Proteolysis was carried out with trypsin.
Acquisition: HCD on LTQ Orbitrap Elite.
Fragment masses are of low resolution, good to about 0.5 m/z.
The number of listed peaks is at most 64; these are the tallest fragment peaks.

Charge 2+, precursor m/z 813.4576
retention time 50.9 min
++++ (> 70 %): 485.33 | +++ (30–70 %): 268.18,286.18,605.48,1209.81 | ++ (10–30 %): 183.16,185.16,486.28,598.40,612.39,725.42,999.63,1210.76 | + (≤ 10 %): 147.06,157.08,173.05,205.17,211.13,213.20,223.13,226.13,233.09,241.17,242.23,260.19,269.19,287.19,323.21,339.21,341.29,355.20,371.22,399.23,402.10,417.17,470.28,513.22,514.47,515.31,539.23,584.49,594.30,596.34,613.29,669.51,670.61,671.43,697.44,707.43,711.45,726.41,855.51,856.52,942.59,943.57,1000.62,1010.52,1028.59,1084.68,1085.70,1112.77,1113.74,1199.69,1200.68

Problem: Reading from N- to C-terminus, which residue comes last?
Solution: Lysine [K].

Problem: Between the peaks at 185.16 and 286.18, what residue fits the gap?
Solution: The spacing comes out at 101.02. That corresponds to threonine (T), residue mass 101.05.

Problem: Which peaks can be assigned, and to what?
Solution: 147.06 y1 +K | 260.19 y2 +I | 485.33 y4 +PQ | 598.40 y5 +I | 669.51 y6 +A | 855.51 y7 +W | 942.59 y8 +S | 999.63 y9 +G | 1112.77 y10 +L | 1209.81 y11 +P | 605.48 y11²⁺ | 185.16 b2 +IA | 286.18 b3 +T | 417.17 b4 +M | 1028.59 b10 | 371.22 y3-NH3 | 268.18 b3-H2O | 399.23 b4-H2O | 1010.52 b10-H2O | 157.08 a2 | 856.52 y7 iso1 | 943.57 y8 iso1 | 1113.74 y10 iso1 | 1210.76 y11 iso1

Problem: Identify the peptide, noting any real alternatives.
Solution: IATMPLGSWAIPQIK (near certain, 99%)

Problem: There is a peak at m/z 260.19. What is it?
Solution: For m/z 260.19, the assignment is y2: the last 2 residues (IK), charge 1+.

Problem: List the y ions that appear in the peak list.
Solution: y1, y2, y4, y5, y6, y7, y8, y9, y10 and y11.